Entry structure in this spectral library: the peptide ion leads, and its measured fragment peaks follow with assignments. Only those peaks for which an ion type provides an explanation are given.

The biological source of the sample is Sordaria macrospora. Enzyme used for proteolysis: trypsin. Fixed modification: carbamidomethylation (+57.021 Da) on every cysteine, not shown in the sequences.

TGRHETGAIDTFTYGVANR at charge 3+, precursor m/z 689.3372
175.12 150 y1
221.13 66 TF-28 internal
249.12 45 TF internal
360.20 117 y3
361.17 58 b7-18^2
370.18 133 b7^2
405.69 459 b8^2
459.27 84 y4
462.24 131 b9^2
516.29 721 y5
519.75 546 b10^2
561.27 381 b11-18^2
570.28 239 b11^2
581.28 105 b5
634.80 39 b12-18^2
643.80 64 b12^2
662.31 36 y6-17
679.35 741 y6
685.33 192 b13-18^2
694.33 46 b13^2
739.34 58 b7
780.40 999 y7
782.38 161 a8
810.38 515 b8
909.45 55 y8-18
923.46 246 b9
927.47 449 y8
1028.51 294 y9
1038.49 286 b10
1121.52 149 b11-18
1125.52 94 y10-18
1139.53 69 b11
1143.54 363 y10
1286.62 38 b12
Reliability: 99%

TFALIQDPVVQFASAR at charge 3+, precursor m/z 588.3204
158.09 53 y1-17
169.13 186 PV-28 internal
175.12 188 y1
197.13 104 PV internal
221.13 534 a2
228.13 171 VQ internal
242.15 52 IQ internal
244.09 136 QD internal
246.15 44 y2
249.12 290 b2
312.16 55 DPV internal
320.16 411 b3
331.17 59 y6-18^2
333.19 175 y3
357.18 63 IQD internal
404.23 383 y4
433.24 282 b4
528.31 50 b5-18
546.33 134 b5
551.29 898 y5
661.35 60 y6-18
662.33 120 y6-17
679.35 999 y6
778.42 888 y7
789.41 298 b7
886.46 76 b8
974.55 454 y9
1089.56 153 y10
Reliability: 99%